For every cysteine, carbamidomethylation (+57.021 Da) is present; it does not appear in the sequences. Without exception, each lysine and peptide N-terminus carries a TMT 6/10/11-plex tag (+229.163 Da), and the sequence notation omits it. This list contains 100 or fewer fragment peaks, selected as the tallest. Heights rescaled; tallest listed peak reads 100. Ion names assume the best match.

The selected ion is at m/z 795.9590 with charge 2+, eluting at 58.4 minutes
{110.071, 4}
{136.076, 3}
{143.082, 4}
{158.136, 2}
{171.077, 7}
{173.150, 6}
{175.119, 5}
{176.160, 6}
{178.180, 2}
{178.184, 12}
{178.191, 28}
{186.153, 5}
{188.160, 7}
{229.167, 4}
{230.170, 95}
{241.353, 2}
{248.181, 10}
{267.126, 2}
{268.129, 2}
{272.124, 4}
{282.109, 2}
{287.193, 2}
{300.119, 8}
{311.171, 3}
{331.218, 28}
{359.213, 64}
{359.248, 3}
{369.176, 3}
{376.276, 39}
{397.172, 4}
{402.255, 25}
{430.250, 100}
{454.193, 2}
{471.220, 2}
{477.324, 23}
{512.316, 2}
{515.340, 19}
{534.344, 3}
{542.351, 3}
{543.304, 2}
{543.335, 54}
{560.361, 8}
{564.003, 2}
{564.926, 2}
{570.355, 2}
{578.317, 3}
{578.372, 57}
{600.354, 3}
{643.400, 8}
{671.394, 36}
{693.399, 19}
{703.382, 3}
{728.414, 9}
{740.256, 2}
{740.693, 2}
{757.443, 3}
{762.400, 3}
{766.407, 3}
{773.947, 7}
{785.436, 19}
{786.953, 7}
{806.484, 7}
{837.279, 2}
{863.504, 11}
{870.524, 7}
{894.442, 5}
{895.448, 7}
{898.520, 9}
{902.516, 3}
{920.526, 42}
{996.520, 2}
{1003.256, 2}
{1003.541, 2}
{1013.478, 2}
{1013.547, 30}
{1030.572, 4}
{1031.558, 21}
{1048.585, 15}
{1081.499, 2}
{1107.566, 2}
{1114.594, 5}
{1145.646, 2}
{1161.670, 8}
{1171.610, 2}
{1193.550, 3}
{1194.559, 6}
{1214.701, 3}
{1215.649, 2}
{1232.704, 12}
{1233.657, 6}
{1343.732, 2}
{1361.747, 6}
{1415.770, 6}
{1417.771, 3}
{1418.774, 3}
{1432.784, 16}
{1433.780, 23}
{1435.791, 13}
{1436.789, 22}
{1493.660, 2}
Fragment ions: whole tag at 230.170; a1 at 331.218; b1 at 359.213; y1-NH3 at 359.248; y1 at 376.276; a2 at 402.255; b2 at 430.250; y2 at 477.324; a3 at 515.340; b3 at 543.335; y3-H2O at 560.361; y3 at 578.372; a4 at 643.400; b4 at 671.394; y4 at 693.399; b5 at 728.414; a6 at 757.443; b6 at 785.436; parent-H2O^2+ at 786.953; y5 at 806.484; y6 at 863.504; a7 at 870.524; b7 at 898.520; y7-H2O at 902.516; y7 at 920.526; b8-NH3 at 996.520; b8 at 1013.547; y8-H2O at 1030.572; y8-NH3 at 1031.558; y8 at 1048.585; b9 at 1114.594; y9 at 1161.670; y10-H2O at 1214.701; b10 at 1215.649; y10 at 1232.704
Assignment: EAIQGGLDTTK, almost certain
Elemental formula: C63[13C]8H121N15[15N]2O23
Calculated mass: 1589.9030 Da
Matched intensity: 71%
Cleavages seen: 10 of 10
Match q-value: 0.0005
Protein match: Perilipin-4 (PLIN4, Q96Q06)
Residues: 383-393
Neutral mass: 1589.903 Da

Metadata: Material from Homo sapiens was analysed. The study examines how exposure to conventional glucose-based peritoneal dialysis fluid changes the proteome of peritoneal vascular endothelium. Omental arterioles were micro-dissected from biopsies of children on peritoneal dialysis and of age-matched controls with normal renal function, then compared by TMT multiplexed proteomics; a parallel in vitro endothelial cell model tested dialysis fluid with and without alanyl-glutamine. The proteins had been digested by trypsin. Fragment spectra were generated by HCD and measured on Q Exactive.